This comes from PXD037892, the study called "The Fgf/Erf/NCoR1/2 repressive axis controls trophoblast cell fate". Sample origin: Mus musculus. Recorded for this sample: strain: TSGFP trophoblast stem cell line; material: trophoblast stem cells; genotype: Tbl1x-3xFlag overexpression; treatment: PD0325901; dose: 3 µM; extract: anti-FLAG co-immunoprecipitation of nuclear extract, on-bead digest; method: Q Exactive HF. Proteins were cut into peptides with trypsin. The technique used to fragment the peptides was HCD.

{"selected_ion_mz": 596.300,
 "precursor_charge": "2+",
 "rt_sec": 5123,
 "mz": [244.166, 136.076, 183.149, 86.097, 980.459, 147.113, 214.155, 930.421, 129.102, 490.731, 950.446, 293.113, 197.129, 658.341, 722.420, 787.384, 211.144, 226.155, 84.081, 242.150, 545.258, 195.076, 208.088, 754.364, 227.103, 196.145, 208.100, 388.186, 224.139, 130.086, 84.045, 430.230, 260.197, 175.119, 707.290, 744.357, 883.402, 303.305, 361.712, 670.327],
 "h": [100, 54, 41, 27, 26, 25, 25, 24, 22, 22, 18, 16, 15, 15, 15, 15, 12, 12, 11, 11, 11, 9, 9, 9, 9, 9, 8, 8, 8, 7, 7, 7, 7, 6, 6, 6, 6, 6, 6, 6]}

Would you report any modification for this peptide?
No, nothing to report.

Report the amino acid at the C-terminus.
K (lysine).

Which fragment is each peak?
  147.113 y1
  244.166 y2
  430.230 y4
  545.258 y5
  658.341 y6
  787.384 y7
  950.446 y8
  242.150 b2
  129.102 y1-H2O
  130.086 y1-NH3
  226.155 y2-H2O
  224.139 b2-H2O
  388.186 b3-NH3
  744.357 b6-H2O
  930.421 b8-H2O
  214.155 a2
  293.113 internal YE
  84.045 immonium E-H2O
  84.081 immonium K-NH3
  86.097 immonium L/I
  136.076 immonium Y

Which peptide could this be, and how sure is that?
QLYELDADPK (0.99)

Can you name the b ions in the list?
b2.

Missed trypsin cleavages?
Count: 0.